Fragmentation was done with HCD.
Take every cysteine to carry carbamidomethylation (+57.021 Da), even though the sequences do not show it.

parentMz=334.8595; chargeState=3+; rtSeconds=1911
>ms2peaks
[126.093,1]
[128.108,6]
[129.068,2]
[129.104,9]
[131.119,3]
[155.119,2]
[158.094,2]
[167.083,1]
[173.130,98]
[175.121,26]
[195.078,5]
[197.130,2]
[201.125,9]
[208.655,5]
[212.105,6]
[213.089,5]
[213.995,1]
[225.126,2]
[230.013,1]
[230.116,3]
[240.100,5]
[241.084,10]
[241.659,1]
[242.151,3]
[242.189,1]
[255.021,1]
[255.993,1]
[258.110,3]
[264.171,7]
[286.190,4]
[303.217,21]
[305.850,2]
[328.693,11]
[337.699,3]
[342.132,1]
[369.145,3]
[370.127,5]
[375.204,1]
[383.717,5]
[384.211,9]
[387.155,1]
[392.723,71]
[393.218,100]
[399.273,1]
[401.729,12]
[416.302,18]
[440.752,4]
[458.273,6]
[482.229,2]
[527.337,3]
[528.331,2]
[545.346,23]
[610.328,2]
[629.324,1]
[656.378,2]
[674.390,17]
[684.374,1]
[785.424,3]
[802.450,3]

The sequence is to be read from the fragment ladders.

The precursor, m/z 334.8595 with charge state 3+, has neutral mass 1001.557 Da.

y-ion series, C-terminus onward, starting at 19.018 (water plus a proton):
y1 175.121: +156.103 = R
y2 303.217: +128.096 = K
y3 416.302: +113.085 = L/I
y4 545.346: +129.044 = E
y5 674.390: +129.044 = E
y6 802.450: +128.060 = Q
What remains between the final y ion and the whole peptide (MH+)? 200.11 = a mass that would fit L/I + S, or T + V

What the steps support is [200.11 Da]QEELKR; they leave the rest open. Each L may be isoleucine.

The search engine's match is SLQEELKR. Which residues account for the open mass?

200.11 Da is SL, whose residues add up to 200.116.
The whole peptide comes to 1001.551 Da, against 1001.557 measured.

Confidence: very high, 99%
Peak identities: {"y1": 175.121, "y2": 303.217, "y3": 416.302, "y3^2": 208.655, "y4": 545.346, "y5": 674.390, "y5^2": 337.699, "y6": 802.450, "y6^2": 401.729, "y7^2": 458.273, "y7^3": 305.850, "b2": 201.125, "y1-NH3": 158.094, "y2-NH3": 286.190, "y3-NH3": 399.273, "y4-H2O": 527.337, "y4-H2O^2": 264.171, "y5-H2O": 656.378, "y5-H2O^2": 328.693, "y6-NH3": 785.424, "y6-H2O^2": 392.723, "y6-NH3^2": 393.218, "a2": 173.130, "internal QE-CO": 230.116, "internal QE-H2O": 240.100, "internal LQ": 242.151, "internal LK": 242.189, "internal QE": 258.110, "internal QEE-H2O": 369.145, "internal QEE": 387.155}